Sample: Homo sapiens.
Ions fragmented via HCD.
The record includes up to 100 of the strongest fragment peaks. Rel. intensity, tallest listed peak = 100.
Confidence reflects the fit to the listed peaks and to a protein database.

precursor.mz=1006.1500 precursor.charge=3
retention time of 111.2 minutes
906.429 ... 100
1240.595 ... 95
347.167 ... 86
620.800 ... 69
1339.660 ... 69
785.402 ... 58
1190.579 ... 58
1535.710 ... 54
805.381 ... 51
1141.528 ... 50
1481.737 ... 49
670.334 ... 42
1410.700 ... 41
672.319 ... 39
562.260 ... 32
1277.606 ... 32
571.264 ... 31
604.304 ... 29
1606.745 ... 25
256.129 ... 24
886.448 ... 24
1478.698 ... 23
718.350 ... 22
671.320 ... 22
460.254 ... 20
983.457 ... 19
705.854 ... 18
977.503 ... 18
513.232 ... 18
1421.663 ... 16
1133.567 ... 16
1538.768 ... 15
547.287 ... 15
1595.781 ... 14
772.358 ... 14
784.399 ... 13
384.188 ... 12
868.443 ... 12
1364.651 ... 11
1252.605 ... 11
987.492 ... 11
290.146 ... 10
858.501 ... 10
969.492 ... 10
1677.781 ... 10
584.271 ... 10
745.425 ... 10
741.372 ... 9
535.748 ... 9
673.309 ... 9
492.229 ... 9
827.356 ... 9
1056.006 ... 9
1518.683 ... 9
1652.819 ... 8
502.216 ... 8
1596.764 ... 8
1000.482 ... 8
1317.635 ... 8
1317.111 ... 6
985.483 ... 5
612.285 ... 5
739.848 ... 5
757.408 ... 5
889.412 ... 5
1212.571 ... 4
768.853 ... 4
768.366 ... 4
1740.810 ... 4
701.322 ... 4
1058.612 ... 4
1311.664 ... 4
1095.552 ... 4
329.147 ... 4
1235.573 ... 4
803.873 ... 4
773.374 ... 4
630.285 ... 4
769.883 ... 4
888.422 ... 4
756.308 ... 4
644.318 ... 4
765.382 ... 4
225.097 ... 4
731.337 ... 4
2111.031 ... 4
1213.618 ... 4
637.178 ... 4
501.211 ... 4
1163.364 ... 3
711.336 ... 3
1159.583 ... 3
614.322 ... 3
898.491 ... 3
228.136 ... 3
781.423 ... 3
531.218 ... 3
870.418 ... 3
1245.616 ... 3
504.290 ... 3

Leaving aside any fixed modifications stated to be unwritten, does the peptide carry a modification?
Yes. Modification entry: acetylation on the N-terminus.

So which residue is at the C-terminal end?
Aspartate, written D.

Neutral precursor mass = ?
Taking the proton mass 1.00728 off the m/z and then multiplying by 3 gives 3015.428 Da.

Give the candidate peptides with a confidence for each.
1. [Acetyl]-AAAQEADGARSAVVAAGGGSSGQVTSNGSIGRD 99%

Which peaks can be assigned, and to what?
{"a3": 228.136, "b3": 256.129, "y2": 290.146, "AQE internal": 329.147, "y3": 347.167, "b4": 384.188, "y4": 460.254, "b10^2+": 492.229, "b5": 513.232, "b11^2+": 535.748, "y5": 547.287, "b12-18^2+": 562.260, "b12^2+": 571.264, "b6": 584.271, "y6": 604.304, "b13-17^2+": 612.285, "b13^2+": 620.800, "b14^2+": 670.334, "y7-17": 701.322, "b15^2+": 705.854, "y15^2+": 711.336, "y7": 718.350, "y16-17^2+": 731.337, "y16^2+": 739.848, "b16^2+": 741.372, "b8": 756.308, "y17^2+": 768.366, "b17^2+": 769.883, "y18^2+": 803.873, "y8": 805.381, "b9": 827.356, "b20^2+": 870.418, "y9-18": 888.422, "y9-17": 889.412, "y9": 906.429, "b10": 983.457, "y10-18": 987.492, "parent-17^3+": 1000.482, "b24^2+": 1056.006, "y24^2+": 1095.552, "y11": 1133.567, "b12": 1141.528, "y26^2+": 1159.583, "y12": 1190.579, "b28^2+": 1235.573, "b13": 1240.595, "y28^2+": 1252.605, "y13": 1277.606, "a14": 1311.664, "b14": 1339.660, "y14": 1364.651, "b15": 1410.700, "y15": 1421.663, "y16": 1478.698, "b16": 1481.737, "y17-17": 1518.683, "y17": 1535.710, "b17": 1538.768, "b18": 1595.781, "y18": 1606.745, "b19": 1652.819, "y19": 1677.781, "b24": 2111.031}

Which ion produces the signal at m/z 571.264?
It is b12^2+ at m/z 571.264: the first 12 residues (AAAQEADGARSA), charge 2+.

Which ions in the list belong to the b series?
b3, b4, b5, b6, b8, b9, b10, b11, b12, b13, b14, b15, b16, b17, b18, b19, b20, b24 and b28.

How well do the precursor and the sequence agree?
theoretical_mz=1006.1487; error=+1.3 ppm.